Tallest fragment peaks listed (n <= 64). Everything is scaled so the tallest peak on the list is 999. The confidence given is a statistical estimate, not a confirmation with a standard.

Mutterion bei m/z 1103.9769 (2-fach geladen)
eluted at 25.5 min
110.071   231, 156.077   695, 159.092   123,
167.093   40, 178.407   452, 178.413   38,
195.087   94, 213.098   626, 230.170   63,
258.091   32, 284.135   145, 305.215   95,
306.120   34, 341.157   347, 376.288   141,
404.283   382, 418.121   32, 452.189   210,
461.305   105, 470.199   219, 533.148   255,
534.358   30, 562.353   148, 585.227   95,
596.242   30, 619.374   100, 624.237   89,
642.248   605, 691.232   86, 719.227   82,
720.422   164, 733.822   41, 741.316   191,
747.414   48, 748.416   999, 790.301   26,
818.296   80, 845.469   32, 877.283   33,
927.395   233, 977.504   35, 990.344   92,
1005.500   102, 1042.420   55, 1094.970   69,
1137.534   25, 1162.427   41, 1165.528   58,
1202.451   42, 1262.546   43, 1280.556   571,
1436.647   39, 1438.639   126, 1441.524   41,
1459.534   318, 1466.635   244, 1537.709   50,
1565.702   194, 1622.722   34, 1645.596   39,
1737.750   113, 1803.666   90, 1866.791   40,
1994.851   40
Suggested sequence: (+304.21)-VGTGEPC(+57.02)C(+57.02)DWVGDEGAGH (very strong)
Modifications: a TMTpro tag on the N-terminus, carbamidomethylation on C7 and carbamidomethylation on C8 | Chemical formula: C85[13C]7H136N24[15N]2O33S2 | Monoisotopic mass: 2205.9380 Da | Precursor mass error: +0.6 ppm | From protein: 6-phosphogluconate dehydrogenase, decarboxylating (PGD, P52209) | Residues: 164-181 | Neutral mass: 2205.939 Da | Termini: one end was not made by the enzyme
Peak labels:
110.071   231 [imm H], 156.077   695 [y1], 159.092   123 [imm W],
167.093   40 [unassigned], 178.407   452 [unassigned], 178.413   38 [unassigned],
195.087   94 [y2-H2O], 213.098   626 [y2], 230.170   63 [unassigned],
258.091   32 [int. PC(+57.02)], 284.135   145 [y3], 305.215   95 [whole tag],
306.120   34 [unassigned], 341.157   347 [y4], 376.288   141 [a1],
404.283   382 [b1], 418.121   32 [int. PC(+57.02)C(+57.02)], 452.189   210 [y5-H2O],
461.305   105 [b2], 470.199   219 [y5], 533.148   255 [int. PC(+57.02)C(+57.02)D],
534.358   30 [a3], 562.353   148 [b3], 585.227   95 [y6],
596.242   30 [unassigned], 619.374   100 [b4], 624.237   89 [y7-H2O],
642.248   605 [y7], 691.232   86 [unassigned], 719.227   82 [int. PC(+57.02)C(+57.02)DW],
720.422   164 [a5], 733.822   41 [unassigned], 741.316   191 [y8],
747.414   48 [unassigned], 748.416   999 [b5], 790.301   26 [unassigned],
818.296   80 [int. PC(+57.02)C(+57.02)DWV], 845.469   32 [b6], 877.283   33 [unassigned],
927.395   233 [y9], 977.504   35 [a7], 990.344   92 [unassigned],
1005.500   102 [b7], 1042.420   55 [y10], 1094.970   69 [p-H2O²⁺],
1137.534   25 [a8], 1162.427   41 [unassigned], 1165.528   58 [b8],
1202.451   42 [y11], 1262.546   43 [b9-H2O], 1280.556   571 [b9],
1436.647   39 [unassigned], 1438.639   126 [a10], 1441.524   41 [y13-H2O],
1459.534   318 [y13], 1466.635   244 [b10], 1537.709   50 [a11],
1565.702   194 [b11], 1622.722   34 [b12], 1645.596   39 [y15],
1737.750   113 [b13], 1803.666   90 [y17], 1866.791   40 [b14],
1994.851   40 [b16]

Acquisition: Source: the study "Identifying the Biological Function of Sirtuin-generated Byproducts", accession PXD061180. organism=Homo sapiens. Sample details: strain: HCT116; material: cell lysate; extract: soluble fraction after 48-58 °C heat gradient; multiplexed treatments: water control, O-acetyl-ADP-ribose, ADP-ribose, nicotinamide, NAD, AMP (1 mM each). The protein sample was treated with trypsin for digestion. Recorded with HCD fragmentation (instrument: Orbitrap Fusion Lumos).